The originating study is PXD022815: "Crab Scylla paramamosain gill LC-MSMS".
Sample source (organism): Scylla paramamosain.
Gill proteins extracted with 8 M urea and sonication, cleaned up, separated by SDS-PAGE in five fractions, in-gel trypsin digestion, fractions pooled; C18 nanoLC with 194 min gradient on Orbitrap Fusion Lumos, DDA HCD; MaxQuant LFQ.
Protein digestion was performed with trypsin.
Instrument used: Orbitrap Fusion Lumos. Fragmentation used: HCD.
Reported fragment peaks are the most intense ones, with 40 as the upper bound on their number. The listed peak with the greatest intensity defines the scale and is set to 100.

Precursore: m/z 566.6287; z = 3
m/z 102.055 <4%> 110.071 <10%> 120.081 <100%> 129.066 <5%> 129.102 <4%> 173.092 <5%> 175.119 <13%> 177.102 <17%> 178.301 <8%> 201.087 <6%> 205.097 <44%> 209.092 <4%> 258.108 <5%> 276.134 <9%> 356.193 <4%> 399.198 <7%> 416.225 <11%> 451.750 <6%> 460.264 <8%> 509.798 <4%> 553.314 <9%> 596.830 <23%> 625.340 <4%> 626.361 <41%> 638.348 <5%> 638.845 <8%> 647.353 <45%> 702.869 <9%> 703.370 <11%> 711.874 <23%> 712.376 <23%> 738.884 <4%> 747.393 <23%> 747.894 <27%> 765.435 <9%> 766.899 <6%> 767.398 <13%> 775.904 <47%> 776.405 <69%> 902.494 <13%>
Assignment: FGAETSSVHRPLPSGR (confidence 99%)
Precursor error: -0.1 ppm | Share of listed intensity explained: 97% | Order not fixed by the main ion series: H9-R10, P11-L12, P13-G15
Peaks accounted for:
Imm-E	102.055
Imm-H	110.071
Imm-F	120.081
GA internal	129.066
AE-CO internal	173.092
y1	175.119
a2	177.102
AE internal	201.087
b2	205.097
GAE internal	258.108
b3	276.134
y4-NH3	399.198
y4	416.225
y8-NH3(2+)	451.750
y8(2+)	460.264
y9(2+)	509.798
y10(2+)	553.314
y11(2+)	596.830
y6	626.361
y12-H2O(2+)	638.348
y12-NH3(2+)	638.845
y12(2+)	647.353
y13-H2O(2+)	702.869
y13-H2O(2+) iso1	703.370
y13(2+)	711.874
y13(2+) iso1	712.376
y14-NH3(2+)	738.884
y14(2+)	747.393
y14(2+) iso1	747.894
y7-NH3	765.435
y15-H2O(2+)	766.899
y15-NH3(2+)	767.398
y15(2+)	775.904
y15(2+) iso1	776.405
y8-NH3	902.494